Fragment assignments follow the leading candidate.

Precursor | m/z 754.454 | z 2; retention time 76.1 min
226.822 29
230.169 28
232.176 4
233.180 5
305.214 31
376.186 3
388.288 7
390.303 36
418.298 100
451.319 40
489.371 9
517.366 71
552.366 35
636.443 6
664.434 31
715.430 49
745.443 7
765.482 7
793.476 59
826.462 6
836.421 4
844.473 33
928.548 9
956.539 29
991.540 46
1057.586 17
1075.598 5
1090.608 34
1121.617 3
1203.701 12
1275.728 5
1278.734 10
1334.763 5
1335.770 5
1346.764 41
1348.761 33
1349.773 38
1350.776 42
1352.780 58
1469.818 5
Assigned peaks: 305.214: tag ion | 376.186: int. VFE | 390.303: a1 | 418.298: b1 | 451.319: y1 | 489.371: a2 | 517.366: b2 | 552.366: y2 | 636.443: a3 | 664.434: b3 | 715.430: y3 | 745.443: parent-18^2 | 765.482: a4 | 793.476: b4 | 826.462: y4-18 | 844.473: y4 | 928.548: a5 | 956.539: b5 | 991.540: y5 | 1057.586: b6 | 1090.608: y6
Assignment: (tmtpro)-LVFEYTK(tmtpro), almost certain
Mods: a TMTpro tag on the N-terminus and a TMTpro tag on K7
Elemental formula: C60[13C]14H116N10[15N]4O18
Calculated mass: 1506.8943 Da
Intensity explained: 66%
Bonds covered: 6 of 6
Protein's organism: Bdellovibrio bacteriovorus
Residues the ladder does not order: none

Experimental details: This one is from Bdellovibrio bacteriovorus HD100. Experimental condition: strain: HD100 and K-12 MG1655; material: cell pellet; genotype: wild type; medium: Ca/HEPES buffer. Cleavage enzyme: trypsin. The mass spectrometer was Orbitrap Fusion Lumos.